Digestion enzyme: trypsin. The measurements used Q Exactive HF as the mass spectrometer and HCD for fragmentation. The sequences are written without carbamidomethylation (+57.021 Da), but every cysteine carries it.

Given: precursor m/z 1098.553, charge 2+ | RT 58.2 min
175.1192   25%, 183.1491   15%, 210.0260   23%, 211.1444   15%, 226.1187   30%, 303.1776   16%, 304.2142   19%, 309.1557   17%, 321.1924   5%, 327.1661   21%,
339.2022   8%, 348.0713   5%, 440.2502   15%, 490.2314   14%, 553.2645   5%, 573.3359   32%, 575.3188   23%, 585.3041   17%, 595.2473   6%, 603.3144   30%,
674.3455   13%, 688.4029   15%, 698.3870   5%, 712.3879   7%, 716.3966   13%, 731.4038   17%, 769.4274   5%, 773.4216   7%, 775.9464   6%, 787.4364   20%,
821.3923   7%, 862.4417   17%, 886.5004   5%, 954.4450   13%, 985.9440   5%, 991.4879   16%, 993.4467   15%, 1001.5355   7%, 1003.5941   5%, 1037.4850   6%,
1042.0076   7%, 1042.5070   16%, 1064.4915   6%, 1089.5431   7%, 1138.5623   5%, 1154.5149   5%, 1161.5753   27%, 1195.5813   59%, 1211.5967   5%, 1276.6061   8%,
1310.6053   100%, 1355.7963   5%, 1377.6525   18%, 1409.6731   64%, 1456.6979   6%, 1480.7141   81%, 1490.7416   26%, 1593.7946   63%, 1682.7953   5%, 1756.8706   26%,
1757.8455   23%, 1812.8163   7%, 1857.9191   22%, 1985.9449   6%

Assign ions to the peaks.
y1 +R	175.1192
y5	573.3359
y7 +GT	731.4038
y8 +M	862.4417
y9 +E	991.4879
y10 +F	1138.5623
y11 +G	1195.5813
y12 +D	1310.6053
y13 +V	1409.6731
y14 +A	1480.7141
y15 +L	1593.7946
y16 +Y	1756.8706
y17 +T	1857.9191
y18 +Q	1985.9449
y19^2 +P	1042.0076
b2 +LP	211.1444
b3 +Q	339.2022
b4 +T	440.2502
b5 +Y	603.3144
b6 +L	716.3966
b7 +A	787.4364
b8 +V	886.5004
b9 +D	1001.5355
b3-H2O	321.1924
b5-H2O	585.3041
b6-H2O	698.3870
b7-H2O	769.4274
a2	183.1491
a5	575.3188
a6	688.4029
precursor-H2O^2	1089.5431
internal-PQ	226.1187
internal-PQT-H2O	309.1557
internal-PQT	327.1661
internal-PQTY	490.2314
y19^2 M+1	1042.5070

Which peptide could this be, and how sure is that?
LPQTYLAVDGFEMGTPTLSR - confident, 99%

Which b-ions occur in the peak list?
b2, b3, b4, b5, b6, b7, b8 and b9.

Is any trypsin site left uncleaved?
It has none.